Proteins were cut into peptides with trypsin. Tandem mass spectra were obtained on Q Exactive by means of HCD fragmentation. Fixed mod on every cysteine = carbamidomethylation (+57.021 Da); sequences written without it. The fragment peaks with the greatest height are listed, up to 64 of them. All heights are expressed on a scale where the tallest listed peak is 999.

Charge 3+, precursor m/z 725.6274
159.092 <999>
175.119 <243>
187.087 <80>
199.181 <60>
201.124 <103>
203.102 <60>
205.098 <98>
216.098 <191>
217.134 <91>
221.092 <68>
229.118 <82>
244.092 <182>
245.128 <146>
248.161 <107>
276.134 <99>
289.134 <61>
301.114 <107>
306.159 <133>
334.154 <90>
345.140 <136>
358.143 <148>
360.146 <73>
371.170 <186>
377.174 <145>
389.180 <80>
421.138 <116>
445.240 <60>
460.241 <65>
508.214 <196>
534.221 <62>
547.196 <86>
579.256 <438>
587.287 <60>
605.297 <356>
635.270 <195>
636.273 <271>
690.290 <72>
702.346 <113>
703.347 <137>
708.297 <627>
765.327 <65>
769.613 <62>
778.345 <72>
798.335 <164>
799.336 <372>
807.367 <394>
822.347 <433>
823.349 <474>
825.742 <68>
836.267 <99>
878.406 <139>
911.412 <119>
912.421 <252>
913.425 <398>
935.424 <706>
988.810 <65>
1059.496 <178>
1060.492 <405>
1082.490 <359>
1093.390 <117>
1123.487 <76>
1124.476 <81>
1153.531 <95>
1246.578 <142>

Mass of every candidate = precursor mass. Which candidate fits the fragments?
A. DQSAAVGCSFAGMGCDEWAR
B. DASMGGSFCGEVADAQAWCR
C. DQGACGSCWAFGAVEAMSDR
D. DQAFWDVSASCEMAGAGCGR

Candidate C: DQGACGSCWAFGAVEAMSDR. Matches among the b and y ions: 2 for A, 1 for B, 15 for C and 3 for D.

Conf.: 0.99
Ions assigned:
- y1, 175.119
- y3, 377.174
- y4, 508.214
- y5, 579.256
- y6, 708.297
- y7, 807.367
- y8, 878.406
- y9, 935.424
- y10, 1082.490
- y11, 1153.531
- y15 2+, 822.347
- b2, 244.092
- b3, 301.114
- b8, 836.267
- b10, 1093.390
- y3-NH3, 360.146
- y6-H2O, 690.290
- a2, 216.098
- internal-VE-CO, 201.124
- internal-FG, 205.098
- internal-VE, 229.118
- internal-AFG, 276.134
- imm(W), 159.092